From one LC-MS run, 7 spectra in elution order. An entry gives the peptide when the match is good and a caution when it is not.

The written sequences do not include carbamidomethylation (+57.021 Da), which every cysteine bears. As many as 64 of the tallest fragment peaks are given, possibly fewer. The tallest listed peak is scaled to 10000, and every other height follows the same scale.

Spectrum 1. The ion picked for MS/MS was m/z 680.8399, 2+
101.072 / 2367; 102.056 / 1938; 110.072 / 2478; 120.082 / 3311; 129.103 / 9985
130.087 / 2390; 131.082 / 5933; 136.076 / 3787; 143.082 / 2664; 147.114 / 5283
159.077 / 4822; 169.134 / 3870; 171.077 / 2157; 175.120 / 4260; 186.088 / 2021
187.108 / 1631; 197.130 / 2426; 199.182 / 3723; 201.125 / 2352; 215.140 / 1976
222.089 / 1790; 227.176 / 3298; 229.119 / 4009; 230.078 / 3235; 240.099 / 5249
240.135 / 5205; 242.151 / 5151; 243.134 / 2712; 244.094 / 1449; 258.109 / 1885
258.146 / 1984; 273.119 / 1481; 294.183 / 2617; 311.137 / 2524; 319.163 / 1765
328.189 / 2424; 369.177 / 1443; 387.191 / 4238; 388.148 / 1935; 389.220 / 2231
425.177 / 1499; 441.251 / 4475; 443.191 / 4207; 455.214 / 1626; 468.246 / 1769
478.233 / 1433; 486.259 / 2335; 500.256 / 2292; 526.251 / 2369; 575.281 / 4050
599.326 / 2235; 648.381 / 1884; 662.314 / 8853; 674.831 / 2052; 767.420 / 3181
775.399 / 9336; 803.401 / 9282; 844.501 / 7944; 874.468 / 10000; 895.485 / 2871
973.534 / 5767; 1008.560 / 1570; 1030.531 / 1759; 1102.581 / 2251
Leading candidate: SANDEPVTAMVVK, 0.90
Share of listed intensity explained: 22%
Peak labels:
101.072 / 2367 <unknown>; 102.056 / 1938 <Imm-E>; 110.072 / 2478 <unknown>; 120.082 / 3311 <unknown>; 129.103 / 9985 <y1-H2O+>
130.087 / 2390 <y1-NH3+>; 131.082 / 5933 <a2+>; 136.076 / 3787 <unknown>; 143.082 / 2664 <unknown>; 147.114 / 5283 <y1+>
159.077 / 4822 <b2+>; 169.134 / 3870 <unknown>; 171.077 / 2157 <unknown>; 175.120 / 4260 <unknown>; 186.088 / 2021 <unknown>
187.108 / 1631 <unknown>; 197.130 / 2426 <unknown>; 199.182 / 3723 <unknown>; 201.125 / 2352 <unknown>; 215.140 / 1976 <unknown>
222.089 / 1790 <unknown>; 227.176 / 3298 <unknown>; 229.119 / 4009 <unknown>; 230.078 / 3235 <unknown>; 240.099 / 5249 <unknown>
240.135 / 5205 <unknown>; 242.151 / 5151 <unknown>; 243.134 / 2712 <unknown>; 244.094 / 1449 <unknown>; 258.109 / 1885 <unknown>
258.146 / 1984 <unknown>; 273.119 / 1481 <b3+>; 294.183 / 2617 <unknown>; 311.137 / 2524 <unknown>; 319.163 / 1765 <unknown>
328.189 / 2424 <unknown>; 369.177 / 1443 <unknown>; 387.191 / 4238 <unknown>; 388.148 / 1935 <b4+>; 389.220 / 2231 <unknown>
425.177 / 1499 <unknown>; 441.251 / 4475 <unknown>; 443.191 / 4207 <unknown>; 455.214 / 1626 <unknown>; 468.246 / 1769 <unknown>
478.233 / 1433 <unknown>; 486.259 / 2335 <unknown>; 500.256 / 2292 <unknown>; 526.251 / 2369 <unknown>; 575.281 / 4050 <unknown>
599.326 / 2235 <unknown>; 648.381 / 1884 <y6+>; 662.314 / 8853 <unknown>; 674.831 / 2052 <unknown>; 767.420 / 3181 <unknown>
775.399 / 9336 <unknown>; 803.401 / 9282 <unknown>; 844.501 / 7944 <y8+>; 874.468 / 10000 <unknown>; 895.485 / 2871 <unknown>
973.534 / 5767 <y9+>; 1008.560 / 1570 <unknown>; 1030.531 / 1759 <unknown>; 1102.581 / 2251 <unknown>

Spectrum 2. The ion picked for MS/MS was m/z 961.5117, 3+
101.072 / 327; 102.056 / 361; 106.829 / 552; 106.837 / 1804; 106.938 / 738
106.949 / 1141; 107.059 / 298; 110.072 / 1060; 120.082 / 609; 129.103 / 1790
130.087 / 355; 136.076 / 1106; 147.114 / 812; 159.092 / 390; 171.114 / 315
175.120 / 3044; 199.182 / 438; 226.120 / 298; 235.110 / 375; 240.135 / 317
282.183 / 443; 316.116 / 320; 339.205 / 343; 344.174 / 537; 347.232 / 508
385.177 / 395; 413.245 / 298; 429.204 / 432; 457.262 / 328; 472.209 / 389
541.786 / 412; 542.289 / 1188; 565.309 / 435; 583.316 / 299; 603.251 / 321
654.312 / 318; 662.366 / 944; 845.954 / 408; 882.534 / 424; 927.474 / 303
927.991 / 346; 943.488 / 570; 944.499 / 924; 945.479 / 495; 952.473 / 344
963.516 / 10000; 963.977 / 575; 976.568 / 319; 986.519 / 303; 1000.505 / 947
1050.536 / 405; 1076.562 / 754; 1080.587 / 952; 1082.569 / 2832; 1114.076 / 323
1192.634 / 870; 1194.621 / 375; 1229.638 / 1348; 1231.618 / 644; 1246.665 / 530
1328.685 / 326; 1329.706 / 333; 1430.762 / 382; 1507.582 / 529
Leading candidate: IIDAEIKVPGEEDGVVHPNSQGHISIK via the M+1 peak, 0.90
Share of listed intensity explained: 20%
Peak labels:
101.072 / 327 <Imm-Q>; 102.056 / 361 <Imm-E>; 106.829 / 552 <unknown>; 106.837 / 1804 <unknown>; 106.938 / 738 <unknown>
106.949 / 1141 <unknown>; 107.059 / 298 <unknown>; 110.072 / 1060 <Imm-H>; 120.082 / 609 <unknown>; 129.103 / 1790 <y1-H2O+>
130.087 / 355 <y1-NH3+>; 136.076 / 1106 <unknown>; 147.114 / 812 <y1+>; 159.092 / 390 <unknown>; 171.114 / 315 <unknown>
175.120 / 3044 <unknown>; 199.182 / 438 <a2+>; 226.120 / 298 <unknown>; 235.110 / 375 <unknown>; 240.135 / 317 <unknown>
282.183 / 443 <unknown>; 316.116 / 320 <unknown>; 339.205 / 343 <unknown>; 344.174 / 537 <unknown>; 347.232 / 508 <y3+>
385.177 / 395 <unknown>; 413.245 / 298 <b4+>; 429.204 / 432 <unknown>; 457.262 / 328 <unknown>; 472.209 / 389 <unknown>
541.786 / 412 <unknown>; 542.289 / 1188 <b5+>; 565.309 / 435 <unknown>; 583.316 / 299 <unknown>; 603.251 / 321 <unknown>
654.312 / 318 <unknown>; 662.366 / 944 <unknown>; 845.954 / 408 <unknown>; 882.534 / 424 <b8+>; 927.474 / 303 <unknown>
927.991 / 346 <unknown>; 943.488 / 570 <unknown>; 944.499 / 924 <unknown>; 945.479 / 495 <unknown>; 952.473 / 344 <unknown>
963.516 / 10000 <unknown>; 963.977 / 575 <unknown>; 976.568 / 319 <unknown>; 986.519 / 303 <unknown>; 1000.505 / 947 <y19++>
1050.536 / 405 <b20++>; 1076.562 / 754 <unknown>; 1080.587 / 952 <y10+>; 1082.569 / 2832 <unknown>; 1114.076 / 323 <y21++>
1192.634 / 870 <unknown>; 1194.621 / 375 <unknown>; 1229.638 / 1348 <unknown>; 1231.618 / 644 <unknown>; 1246.665 / 530 <unknown>
1328.685 / 326 <unknown>; 1329.706 / 333 <unknown>; 1430.762 / 382 <unknown>; 1507.582 / 529 <unknown>

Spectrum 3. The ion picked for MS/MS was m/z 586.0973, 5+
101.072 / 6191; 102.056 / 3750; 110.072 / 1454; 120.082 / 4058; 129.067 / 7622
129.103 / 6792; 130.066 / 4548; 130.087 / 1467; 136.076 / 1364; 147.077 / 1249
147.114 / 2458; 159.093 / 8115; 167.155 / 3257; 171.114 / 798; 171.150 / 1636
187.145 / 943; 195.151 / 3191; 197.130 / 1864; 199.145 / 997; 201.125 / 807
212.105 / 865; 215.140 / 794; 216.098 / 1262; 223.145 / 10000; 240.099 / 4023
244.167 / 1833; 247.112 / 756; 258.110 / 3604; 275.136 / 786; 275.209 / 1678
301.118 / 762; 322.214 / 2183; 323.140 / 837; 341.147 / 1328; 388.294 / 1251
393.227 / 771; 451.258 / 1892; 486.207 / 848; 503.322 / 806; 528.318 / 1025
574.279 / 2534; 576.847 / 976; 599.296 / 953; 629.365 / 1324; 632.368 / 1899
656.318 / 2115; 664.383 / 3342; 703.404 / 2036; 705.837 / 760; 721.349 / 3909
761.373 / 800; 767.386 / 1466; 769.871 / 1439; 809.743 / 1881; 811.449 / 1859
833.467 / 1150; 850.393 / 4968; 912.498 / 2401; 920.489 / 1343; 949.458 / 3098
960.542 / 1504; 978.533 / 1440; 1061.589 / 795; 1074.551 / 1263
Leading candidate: GAEQLGAGDVEKEYPHLNQWAEDIKK via the M+1 peak, 0.85
Share of listed intensity explained: 39%
Peak labels:
101.072 / 6191 <a2+>; 102.056 / 3750 <Imm-E>; 110.072 / 1454 <Imm-H>; 120.082 / 4058 <unknown>; 129.067 / 7622 <b2+>
129.103 / 6792 <y1-H2O+>; 130.066 / 4548 <unknown>; 130.087 / 1467 <y1-NH3+>; 136.076 / 1364 <Imm-Y>; 147.077 / 1249 <unknown>
147.114 / 2458 <y1+>; 159.093 / 8115 <Imm-W>; 167.155 / 3257 <unknown>; 171.114 / 798 <unknown>; 171.150 / 1636 <unknown>
187.145 / 943 <unknown>; 195.151 / 3191 <unknown>; 197.130 / 1864 <unknown>; 199.145 / 997 <unknown>; 201.125 / 807 <unknown>
212.105 / 865 <unknown>; 215.140 / 794 <unknown>; 216.098 / 1262 <unknown>; 223.145 / 10000 <unknown>; 240.099 / 4023 <b3-H2O+>
244.167 / 1833 <unknown>; 247.112 / 756 <unknown>; 258.110 / 3604 <b3+>; 275.136 / 786 <unknown>; 275.209 / 1678 <y2+>
301.118 / 762 <GAGD internal>; 322.214 / 2183 <unknown>; 323.140 / 837 <unknown>; 341.147 / 1328 <unknown>; 388.294 / 1251 <y3+>
393.227 / 771 <unknown>; 451.258 / 1892 <unknown>; 486.207 / 848 <unknown>; 503.322 / 806 <y4+>; 528.318 / 1025 <unknown>
574.279 / 2534 <unknown>; 576.847 / 976 <unknown>; 599.296 / 953 <unknown>; 629.365 / 1324 <unknown>; 632.368 / 1899 <y5+>
656.318 / 2115 <unknown>; 664.383 / 3342 <unknown>; 703.404 / 2036 <y6+>; 705.837 / 760 <unknown>; 721.349 / 3909 <unknown>
761.373 / 800 <unknown>; 767.386 / 1466 <unknown>; 769.871 / 1439 <unknown>; 809.743 / 1881 <y21+++>; 811.449 / 1859 <unknown>
833.467 / 1150 <unknown>; 850.393 / 4968 <unknown>; 912.498 / 2401 <unknown>; 920.489 / 1343 <unknown>; 949.458 / 3098 <unknown>
960.542 / 1504 <unknown>; 978.533 / 1440 <unknown>; 1061.589 / 795 <unknown>; 1074.551 / 1263 <unknown>

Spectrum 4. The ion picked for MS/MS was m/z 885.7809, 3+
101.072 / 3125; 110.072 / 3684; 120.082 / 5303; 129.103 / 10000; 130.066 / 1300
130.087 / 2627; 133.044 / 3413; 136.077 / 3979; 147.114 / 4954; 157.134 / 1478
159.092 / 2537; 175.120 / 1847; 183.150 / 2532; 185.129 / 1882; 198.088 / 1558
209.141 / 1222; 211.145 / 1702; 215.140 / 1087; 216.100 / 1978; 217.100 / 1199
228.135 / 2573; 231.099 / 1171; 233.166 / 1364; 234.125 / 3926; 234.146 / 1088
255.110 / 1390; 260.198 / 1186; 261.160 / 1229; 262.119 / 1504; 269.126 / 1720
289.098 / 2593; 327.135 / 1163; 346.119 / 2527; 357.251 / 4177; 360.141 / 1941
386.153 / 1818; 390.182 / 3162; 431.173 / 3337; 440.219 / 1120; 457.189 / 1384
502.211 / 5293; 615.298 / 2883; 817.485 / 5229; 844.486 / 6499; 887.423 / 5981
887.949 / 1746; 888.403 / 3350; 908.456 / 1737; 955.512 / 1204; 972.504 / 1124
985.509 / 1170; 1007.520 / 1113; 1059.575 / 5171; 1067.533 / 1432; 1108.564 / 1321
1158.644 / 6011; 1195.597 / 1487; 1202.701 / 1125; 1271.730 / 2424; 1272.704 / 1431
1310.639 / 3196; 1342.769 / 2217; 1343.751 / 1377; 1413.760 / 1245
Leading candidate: NFQMYHDSNSNLSGLKPISYPLK via the M+2 peak, 0.85
Share of listed intensity explained: 32%
Peak labels:
101.072 / 3125 <Imm-Q>; 110.072 / 3684 <Imm-H>; 120.082 / 5303 <Imm-F>; 129.103 / 10000 <y1-H2O+>; 130.066 / 1300 <unknown>
130.087 / 2627 <y1-NH3+>; 133.044 / 3413 <unknown>; 136.077 / 3979 <Imm-Y>; 147.114 / 4954 <y1+>; 157.134 / 1478 <unknown>
159.092 / 2537 <unknown>; 175.120 / 1847 <unknown>; 183.150 / 2532 <unknown>; 185.129 / 1882 <unknown>; 198.088 / 1558 <unknown>
209.141 / 1222 <unknown>; 211.145 / 1702 <unknown>; 215.140 / 1087 <unknown>; 216.100 / 1978 <unknown>; 217.100 / 1199 <unknown>
228.135 / 2573 <unknown>; 231.099 / 1171 <unknown>; 233.166 / 1364 <unknown>; 234.125 / 3926 <a2+>; 234.146 / 1088 <unknown>
255.110 / 1390 <unknown>; 260.198 / 1186 <y2+>; 261.160 / 1229 <unknown>; 262.119 / 1504 <b2+>; 269.126 / 1720 <unknown>
289.098 / 2593 <unknown>; 327.135 / 1163 <unknown>; 346.119 / 2527 <unknown>; 357.251 / 4177 <y3+>; 360.141 / 1941 <unknown>
386.153 / 1818 <unknown>; 390.182 / 3162 <b3+>; 431.173 / 3337 <unknown>; 440.219 / 1120 <unknown>; 457.189 / 1384 <unknown>
502.211 / 5293 <unknown>; 615.298 / 2883 <unknown>; 817.485 / 5229 <y7+>; 844.486 / 6499 <unknown>; 887.423 / 5981 <unknown>
887.949 / 1746 <unknown>; 888.403 / 3350 <unknown>; 908.456 / 1737 <unknown>; 955.512 / 1204 <unknown>; 972.504 / 1124 <unknown>
985.509 / 1170 <unknown>; 1007.520 / 1113 <unknown>; 1059.575 / 5171 <unknown>; 1067.533 / 1432 <unknown>; 1108.564 / 1321 <unknown>
1158.644 / 6011 <unknown>; 1195.597 / 1487 <unknown>; 1202.701 / 1125 <unknown>; 1271.730 / 2424 <unknown>; 1272.704 / 1431 <unknown>
1310.639 / 3196 <unknown>; 1342.769 / 2217 <unknown>; 1343.751 / 1377 <unknown>; 1413.760 / 1245 <unknown>

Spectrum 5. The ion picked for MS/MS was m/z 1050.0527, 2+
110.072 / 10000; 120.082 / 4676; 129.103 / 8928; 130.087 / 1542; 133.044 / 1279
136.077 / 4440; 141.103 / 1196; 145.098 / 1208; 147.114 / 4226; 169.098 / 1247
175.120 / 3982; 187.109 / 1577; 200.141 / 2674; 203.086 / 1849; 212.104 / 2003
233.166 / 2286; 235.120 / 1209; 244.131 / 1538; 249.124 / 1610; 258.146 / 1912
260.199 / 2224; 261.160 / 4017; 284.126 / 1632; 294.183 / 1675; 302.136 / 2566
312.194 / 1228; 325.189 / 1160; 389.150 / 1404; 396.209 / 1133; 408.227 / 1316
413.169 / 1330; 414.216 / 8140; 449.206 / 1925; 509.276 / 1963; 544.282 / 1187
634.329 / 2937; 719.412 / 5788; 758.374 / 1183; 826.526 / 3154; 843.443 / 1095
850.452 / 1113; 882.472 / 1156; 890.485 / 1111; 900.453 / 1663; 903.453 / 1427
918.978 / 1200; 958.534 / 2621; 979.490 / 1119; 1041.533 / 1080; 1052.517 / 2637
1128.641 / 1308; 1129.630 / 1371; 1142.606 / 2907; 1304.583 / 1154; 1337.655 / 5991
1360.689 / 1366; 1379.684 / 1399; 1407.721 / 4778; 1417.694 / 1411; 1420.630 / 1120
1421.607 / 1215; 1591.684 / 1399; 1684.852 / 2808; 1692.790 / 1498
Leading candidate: IFTEAKPADEIYPLTFNK via the M+2 peak, 0.90
Share of listed intensity explained: 40%
Peak labels:
110.072 / 10000 <unknown>; 120.082 / 4676 <Imm-F>; 129.103 / 8928 <y1-H2O+>; 130.087 / 1542 <y1-NH3+>; 133.044 / 1279 <unknown>
136.077 / 4440 <Imm-Y>; 141.103 / 1196 <unknown>; 145.098 / 1208 <unknown>; 147.114 / 4226 <y1+>; 169.098 / 1247 <unknown>
175.120 / 3982 <unknown>; 187.109 / 1577 <unknown>; 200.141 / 2674 <unknown>; 203.086 / 1849 <unknown>; 212.104 / 2003 <unknown>
233.166 / 2286 <a2+>; 235.120 / 1209 <unknown>; 244.131 / 1538 <y2-NH3+>; 249.124 / 1610 <unknown>; 258.146 / 1912 <unknown>
260.199 / 2224 <unknown>; 261.160 / 4017 <b2+>; 284.126 / 1632 <PAD internal>; 294.183 / 1675 <PLT-H2O internal>; 302.136 / 2566 <TEA internal>
312.194 / 1228 <PLT internal>; 325.189 / 1160 <unknown>; 389.150 / 1404 <unknown>; 396.209 / 1133 <unknown>; 408.227 / 1316 <y3+>
413.169 / 1330 <PADE internal>; 414.216 / 8140 <unknown>; 449.206 / 1925 <FTEA internal>; 509.276 / 1963 <y4+>; 544.282 / 1187 <b5-H2O+>
634.329 / 2937 <unknown>; 719.412 / 5788 <y6+>; 758.374 / 1183 <unknown>; 826.526 / 3154 <unknown>; 843.443 / 1095 <unknown>
850.452 / 1113 <unknown>; 882.472 / 1156 <y7+>; 890.485 / 1111 <unknown>; 900.453 / 1663 <unknown>; 903.453 / 1427 <unknown>
918.978 / 1200 <b16++>; 958.534 / 2621 <unknown>; 979.490 / 1119 <unknown>; 1041.533 / 1080 <unknown>; 1052.517 / 2637 <unknown>
1128.641 / 1308 <unknown>; 1129.630 / 1371 <unknown>; 1142.606 / 2907 <unknown>; 1304.583 / 1154 <unknown>; 1337.655 / 5991 <unknown>
1360.689 / 1366 <b12-H2O+>; 1379.684 / 1399 <unknown>; 1407.721 / 4778 <y12+>; 1417.694 / 1411 <unknown>; 1420.630 / 1120 <unknown>
1421.607 / 1215 <unknown>; 1591.684 / 1399 <unknown>; 1684.852 / 2808 <unknown>; 1692.790 / 1498 <unknown>

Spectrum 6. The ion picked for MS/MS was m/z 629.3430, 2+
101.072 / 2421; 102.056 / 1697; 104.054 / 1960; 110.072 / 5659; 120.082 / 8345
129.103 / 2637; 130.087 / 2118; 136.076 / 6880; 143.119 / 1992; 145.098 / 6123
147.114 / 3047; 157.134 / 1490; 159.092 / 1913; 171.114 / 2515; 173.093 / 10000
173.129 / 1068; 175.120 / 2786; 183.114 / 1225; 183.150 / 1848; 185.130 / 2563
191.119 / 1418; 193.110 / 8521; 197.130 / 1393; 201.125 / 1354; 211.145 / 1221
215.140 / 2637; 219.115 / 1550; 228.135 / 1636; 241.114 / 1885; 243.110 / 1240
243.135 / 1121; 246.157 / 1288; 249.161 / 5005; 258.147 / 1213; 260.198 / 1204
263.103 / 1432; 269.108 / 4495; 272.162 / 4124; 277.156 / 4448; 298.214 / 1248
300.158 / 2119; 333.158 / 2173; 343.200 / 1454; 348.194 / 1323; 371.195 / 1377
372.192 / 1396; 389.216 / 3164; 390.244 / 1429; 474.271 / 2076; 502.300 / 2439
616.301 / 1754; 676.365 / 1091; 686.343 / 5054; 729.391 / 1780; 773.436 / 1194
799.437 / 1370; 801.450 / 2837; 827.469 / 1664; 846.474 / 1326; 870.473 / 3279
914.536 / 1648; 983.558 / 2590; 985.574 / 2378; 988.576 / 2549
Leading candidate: HMPIFEELIK via the M+1 peak, 0.25
Peak labels:
101.072 / 2421 <unknown>; 102.056 / 1697 <Imm-E>; 104.054 / 1960 <Imm-M>; 110.072 / 5659 <Imm-H>; 120.082 / 8345 <Imm-F>
129.103 / 2637 <y1-H2O+>; 130.087 / 2118 <y1-NH3+>; 136.076 / 6880 <unknown>; 143.119 / 1992 <unknown>; 145.098 / 6123 <unknown>
147.114 / 3047 <y1+>; 157.134 / 1490 <unknown>; 159.092 / 1913 <unknown>; 171.114 / 2515 <unknown>; 173.093 / 10000 <unknown>
173.129 / 1068 <unknown>; 175.120 / 2786 <unknown>; 183.114 / 1225 <unknown>; 183.150 / 1848 <unknown>; 185.130 / 2563 <unknown>
191.119 / 1418 <unknown>; 193.110 / 8521 <unknown>; 197.130 / 1393 <unknown>; 201.125 / 1354 <unknown>; 211.145 / 1221 <unknown>
215.140 / 2637 <unknown>; 219.115 / 1550 <unknown>; 228.135 / 1636 <unknown>; 241.114 / 1885 <a2+>; 243.110 / 1240 <unknown>
243.135 / 1121 <unknown>; 246.157 / 1288 <unknown>; 249.161 / 5005 <unknown>; 258.147 / 1213 <unknown>; 260.198 / 1204 <y2+>
263.103 / 1432 <unknown>; 269.108 / 4495 <b2+>; 272.162 / 4124 <unknown>; 277.156 / 4448 <unknown>; 298.214 / 1248 <unknown>
300.158 / 2119 <unknown>; 333.158 / 2173 <unknown>; 343.200 / 1454 <unknown>; 348.194 / 1323 <unknown>; 371.195 / 1377 <unknown>
372.192 / 1396 <unknown>; 389.216 / 3164 <unknown>; 390.244 / 1429 <unknown>; 474.271 / 2076 <unknown>; 502.300 / 2439 <unknown>
616.301 / 1754 <unknown>; 676.365 / 1091 <unknown>; 686.343 / 5054 <unknown>; 729.391 / 1780 <unknown>; 773.436 / 1194 <unknown>
799.437 / 1370 <unknown>; 801.450 / 2837 <unknown>; 827.469 / 1664 <unknown>; 846.474 / 1326 <unknown>; 870.473 / 3279 <unknown>
914.536 / 1648 <unknown>; 983.558 / 2590 <unknown>; 985.574 / 2378 <unknown>; 988.576 / 2549 <y8+>

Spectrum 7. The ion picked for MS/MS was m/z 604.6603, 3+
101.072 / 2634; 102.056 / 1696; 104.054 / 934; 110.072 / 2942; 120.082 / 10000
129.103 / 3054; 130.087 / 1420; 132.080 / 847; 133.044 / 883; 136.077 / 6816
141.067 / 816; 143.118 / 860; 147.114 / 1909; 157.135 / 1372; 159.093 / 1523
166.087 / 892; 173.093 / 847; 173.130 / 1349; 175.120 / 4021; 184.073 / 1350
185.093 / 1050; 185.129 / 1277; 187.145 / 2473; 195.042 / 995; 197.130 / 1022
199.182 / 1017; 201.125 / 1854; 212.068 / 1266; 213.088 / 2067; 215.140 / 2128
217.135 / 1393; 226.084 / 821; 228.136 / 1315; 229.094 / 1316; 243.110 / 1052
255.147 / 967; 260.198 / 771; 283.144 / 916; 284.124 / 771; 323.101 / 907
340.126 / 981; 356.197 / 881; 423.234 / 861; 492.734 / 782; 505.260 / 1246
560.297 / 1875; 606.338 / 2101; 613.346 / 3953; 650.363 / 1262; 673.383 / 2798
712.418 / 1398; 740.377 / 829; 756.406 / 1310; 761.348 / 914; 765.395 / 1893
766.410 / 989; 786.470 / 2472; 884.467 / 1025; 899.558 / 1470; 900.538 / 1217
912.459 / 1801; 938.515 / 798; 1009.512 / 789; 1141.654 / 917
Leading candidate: NNQAEINQLILHTFR via the M+1 peak, 0.99
Share of listed intensity explained: 34%
Peak labels:
101.072 / 2634 <Imm-Q>; 102.056 / 1696 <Imm-E>; 104.054 / 934 <unknown>; 110.072 / 2942 <Imm-H>; 120.082 / 10000 <Imm-F>
129.103 / 3054 <unknown>; 130.087 / 1420 <unknown>; 132.080 / 847 <unknown>; 133.044 / 883 <unknown>; 136.077 / 6816 <unknown>
141.067 / 816 <unknown>; 143.118 / 860 <unknown>; 147.114 / 1909 <unknown>; 157.135 / 1372 <unknown>; 159.093 / 1523 <unknown>
166.087 / 892 <unknown>; 173.093 / 847 <unknown>; 173.130 / 1349 <unknown>; 175.120 / 4021 <y1+>; 184.073 / 1350 <unknown>
185.093 / 1050 <unknown>; 185.129 / 1277 <unknown>; 187.145 / 2473 <unknown>; 195.042 / 995 <unknown>; 197.130 / 1022 <unknown>
199.182 / 1017 <unknown>; 201.125 / 1854 <unknown>; 212.068 / 1266 <b2-NH3+>; 213.088 / 2067 <unknown>; 215.140 / 2128 <unknown>
217.135 / 1393 <unknown>; 226.084 / 821 <unknown>; 228.136 / 1315 <unknown>; 229.094 / 1316 <b2+>; 243.110 / 1052 <unknown>
255.147 / 967 <unknown>; 260.198 / 771 <unknown>; 283.144 / 916 <unknown>; 284.124 / 771 <unknown>; 323.101 / 907 <unknown>
340.126 / 981 <b3-NH3+>; 356.197 / 881 <INQ internal>; 423.234 / 861 <y3+>; 492.734 / 782 <unknown>; 505.260 / 1246 <unknown>
560.297 / 1875 <y4+>; 606.338 / 2101 <unknown>; 613.346 / 3953 <unknown>; 650.363 / 1262 <unknown>; 673.383 / 2798 <y5+>
712.418 / 1398 <unknown>; 740.377 / 829 <unknown>; 756.406 / 1310 <unknown>; 761.348 / 914 <unknown>; 765.395 / 1893 <unknown>
766.410 / 989 <unknown>; 786.470 / 2472 <y6+>; 884.467 / 1025 <unknown>; 899.558 / 1470 <y7+>; 900.538 / 1217 <unknown>
912.459 / 1801 <unknown>; 938.515 / 798 <unknown>; 1009.512 / 789 <unknown>; 1141.654 / 917 <y9+>

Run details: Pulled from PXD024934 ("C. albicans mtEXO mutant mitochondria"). Organism: Candida albicans. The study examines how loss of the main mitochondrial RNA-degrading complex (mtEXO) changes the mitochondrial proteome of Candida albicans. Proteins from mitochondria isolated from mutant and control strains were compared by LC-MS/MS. Sample conditions: material: isolated mitochondria; extract: FASP trypsin digest. The digesting enzyme was trypsin. Fragmentation by HCD; spectra measured on LTQ Orbitrap Elite.